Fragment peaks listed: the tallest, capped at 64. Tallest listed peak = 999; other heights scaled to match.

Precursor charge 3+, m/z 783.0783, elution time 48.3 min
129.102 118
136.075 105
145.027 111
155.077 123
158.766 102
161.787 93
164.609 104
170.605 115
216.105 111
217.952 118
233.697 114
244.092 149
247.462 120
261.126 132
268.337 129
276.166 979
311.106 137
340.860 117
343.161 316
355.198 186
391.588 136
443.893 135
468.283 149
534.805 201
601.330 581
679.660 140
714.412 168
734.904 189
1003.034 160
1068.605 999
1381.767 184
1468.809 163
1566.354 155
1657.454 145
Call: IDQYM[Oxidation]ILSGEIPEKLPLDTR
Assignment confidence: uncertain
Other contenders: none
Labelled peaks: 1068.605 (y9) | 276.166 (y2) | 601.330 (y5) | 534.805 (y9++) | 355.198 (internal PEK) | 714.412 (y6) | 244.092 (internal DQ) | 468.283 (internal IPEK) | 311.106 (internal YM[Oxidation]) | 261.126 (internal M[Oxidation]I) | 136.075 (Imm-Y)

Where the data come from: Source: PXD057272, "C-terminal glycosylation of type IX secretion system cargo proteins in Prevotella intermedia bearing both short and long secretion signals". The sample analysed here came from Prevotella intermedia ATCC 25611 = DSM 20706. Recorded for this sample: strain: ATCC 25611; medium: brain-heart infusion and tryptic soy broth with hemin, vitamin K and cysteine; time: 24 h growth. The proteins underwent trypsin digestion. The mass spectrometer used for acquisition was Orbitrap Fusion Lumos.